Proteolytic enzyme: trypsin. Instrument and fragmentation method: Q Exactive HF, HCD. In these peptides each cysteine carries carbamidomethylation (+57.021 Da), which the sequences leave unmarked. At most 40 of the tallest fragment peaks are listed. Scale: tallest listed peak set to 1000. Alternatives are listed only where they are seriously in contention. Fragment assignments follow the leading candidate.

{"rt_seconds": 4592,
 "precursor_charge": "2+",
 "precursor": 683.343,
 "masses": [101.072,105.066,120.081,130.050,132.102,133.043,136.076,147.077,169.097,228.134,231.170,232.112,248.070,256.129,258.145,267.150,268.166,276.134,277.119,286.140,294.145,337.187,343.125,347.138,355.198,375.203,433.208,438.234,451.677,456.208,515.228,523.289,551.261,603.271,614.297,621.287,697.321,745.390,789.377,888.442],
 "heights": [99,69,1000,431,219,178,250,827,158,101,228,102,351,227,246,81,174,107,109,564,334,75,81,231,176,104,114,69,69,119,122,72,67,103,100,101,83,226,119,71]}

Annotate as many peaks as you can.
{"120.081": "Imm-F", "132.102": "y1", "133.043": "Imm-C(cam)", "231.170": "y2", "258.145": "a3", "268.166": "int. PAV", "286.140": "b3", "347.138": "int. VSC", "355.198": "int. PAVS", "433.208": "b4", "515.228": "int. PAVSC", "603.271": "b6-H2O", "614.297": "int. PAVSCV", "621.287": "b6", "745.390": "y7", "789.377": "b8", "888.442": "b9"}

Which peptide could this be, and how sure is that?
1) DGIFSTPAVSCVI (very high)

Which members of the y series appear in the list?
y1, y2 and y7.